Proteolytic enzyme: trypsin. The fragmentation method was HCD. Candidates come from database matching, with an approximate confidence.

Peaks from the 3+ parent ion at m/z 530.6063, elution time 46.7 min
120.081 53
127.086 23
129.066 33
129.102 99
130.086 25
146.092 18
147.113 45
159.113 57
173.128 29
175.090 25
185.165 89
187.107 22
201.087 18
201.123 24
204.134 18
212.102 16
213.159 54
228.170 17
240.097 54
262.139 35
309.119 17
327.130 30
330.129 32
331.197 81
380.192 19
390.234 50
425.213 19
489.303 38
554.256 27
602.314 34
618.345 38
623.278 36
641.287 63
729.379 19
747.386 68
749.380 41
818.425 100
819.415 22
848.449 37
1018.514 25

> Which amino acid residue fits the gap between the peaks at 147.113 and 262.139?
The observed gap, 115.026, agrees with the residue mass of aspartate (D), 115.027.

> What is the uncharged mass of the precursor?
It comes to 1588.797 Da, via (m/z − 1.00728) × 3.

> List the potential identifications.
QQSVESLAEEVKDK, 99%

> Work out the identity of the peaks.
{"147.113": "y1", "262.139": "y2", "390.234": "y3", "489.303": "y4", "618.345": "y5", "747.386": "y6", "818.425": "y7", "129.102": "y1-H2O", "130.086": "y1-NH3", "187.107": "y3-NH3++", "729.379": "y6-H2O", "240.097": "b2-NH3", "327.130": "b3-NH3", "425.213": "b4-H2O", "554.256": "b5-H2O", "641.287": "b6-H2O", "173.128": "internal-SL-CO", "201.087": "internal-AE", "201.123": "internal-SL", "228.170": "internal-VK", "330.129": "internal-AEE"}

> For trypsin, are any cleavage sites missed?
Cleavage did not occur after K12; the total is 1.

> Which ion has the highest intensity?
The peak at m/z 818.425 is y7: the last 7 residues (AEEVKDK), charge 1+.

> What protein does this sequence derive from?
Nesprin-2 (SYNE2, Q8WXH0), residues 2779 to 2792.